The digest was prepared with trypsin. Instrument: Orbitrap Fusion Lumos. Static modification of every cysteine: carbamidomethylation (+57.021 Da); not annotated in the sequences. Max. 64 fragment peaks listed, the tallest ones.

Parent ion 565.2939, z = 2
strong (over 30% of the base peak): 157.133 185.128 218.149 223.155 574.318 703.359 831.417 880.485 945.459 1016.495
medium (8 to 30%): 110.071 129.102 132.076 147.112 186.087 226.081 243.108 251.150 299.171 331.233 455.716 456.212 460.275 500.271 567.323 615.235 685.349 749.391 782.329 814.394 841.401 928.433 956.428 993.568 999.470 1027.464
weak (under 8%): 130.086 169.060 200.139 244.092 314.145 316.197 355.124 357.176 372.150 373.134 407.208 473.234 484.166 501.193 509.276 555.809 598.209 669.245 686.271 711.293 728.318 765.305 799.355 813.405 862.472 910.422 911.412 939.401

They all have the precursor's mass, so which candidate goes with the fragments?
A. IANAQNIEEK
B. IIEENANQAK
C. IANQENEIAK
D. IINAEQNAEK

Option: C; peptide: IANQENEIAK.

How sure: confident
Peak assignments: 147.112 [y1]; 218.149 [y2]; 331.233 [y3]; 460.275 [y4]; 574.318 [y5]; 703.359 [y6]; 831.417 [y7]; 945.459 [y8]; 473.234 [y8(2+)]; 1016.495 [y9]; 185.128 [b2]; 299.171 [b3]; 799.355 [b7]; 129.102 [y1-18]; 130.086 [y1-17]; 200.139 [y2-18]; 685.349 [y6-18]; 813.405 [y7-18]; 814.394 [y7-17]; 407.208 [y7-18(2+)]; 928.433 [y8-17]; 999.470 [y9-17]; 782.329 [b7-17]; 157.133 [a2]; 186.087 [AN internal]; 226.081 [EN-18 internal]; 243.108 [NQ internal]; 244.092 [EN internal]; 314.145 [ANQ internal]; 355.124 [ENE-18 internal]; 357.176 [NEI internal]; 372.150 [NQE internal]; 373.134 [ENE internal]; 501.193 [QENE internal]